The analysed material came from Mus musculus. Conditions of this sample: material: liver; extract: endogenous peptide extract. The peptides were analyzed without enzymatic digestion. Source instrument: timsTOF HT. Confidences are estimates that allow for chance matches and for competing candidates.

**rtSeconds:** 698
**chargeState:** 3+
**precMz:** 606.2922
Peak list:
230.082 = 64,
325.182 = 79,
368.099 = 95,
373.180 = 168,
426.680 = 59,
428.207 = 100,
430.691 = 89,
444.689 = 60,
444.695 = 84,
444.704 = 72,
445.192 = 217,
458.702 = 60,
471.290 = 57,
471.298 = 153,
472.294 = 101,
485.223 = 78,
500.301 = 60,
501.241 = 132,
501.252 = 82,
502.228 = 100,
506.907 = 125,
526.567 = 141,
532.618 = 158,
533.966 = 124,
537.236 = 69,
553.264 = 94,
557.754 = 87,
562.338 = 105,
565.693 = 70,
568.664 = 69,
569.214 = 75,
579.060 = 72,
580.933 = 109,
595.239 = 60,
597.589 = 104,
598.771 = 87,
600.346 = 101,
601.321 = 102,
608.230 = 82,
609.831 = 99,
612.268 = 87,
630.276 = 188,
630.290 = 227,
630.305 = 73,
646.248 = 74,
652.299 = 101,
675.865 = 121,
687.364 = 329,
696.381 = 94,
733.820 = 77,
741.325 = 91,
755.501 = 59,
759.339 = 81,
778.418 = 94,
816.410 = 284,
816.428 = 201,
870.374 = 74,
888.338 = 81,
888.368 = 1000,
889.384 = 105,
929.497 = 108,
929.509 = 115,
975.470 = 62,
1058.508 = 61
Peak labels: [(471.290, "y(5)"), (600.346, "y(6) +E"), (687.364, "y(7) +S"), (816.410, "y(8) +E"), (929.497, "y(9) +L"), (373.180, "b(3) +RSE"), (501.241, "b(4) +Q"), (630.290, "b(5) +E"), (759.339, "b(6) +E"), (888.368, "b(7) +E"), (444.689, "b(7) 2+"), (612.268, "b(5)-H2O"), (741.325, "b(6)-H2O"), (870.374, "b(7)-H2O")]
Rank 1: RSEQEEELESEPGVAK
Conf.: 0.99
Monoisotopic mass: 1815.8487 Da | Cleavages seen: 9 of 15 | Protein: Mitochondrial transcription rescue factor 1 (Mtres1, Q9CQF4) | Position in protein: 115-130 | Taxon: Mus musculus | Order not fixed by the main ion series: R1-E3, P12-K16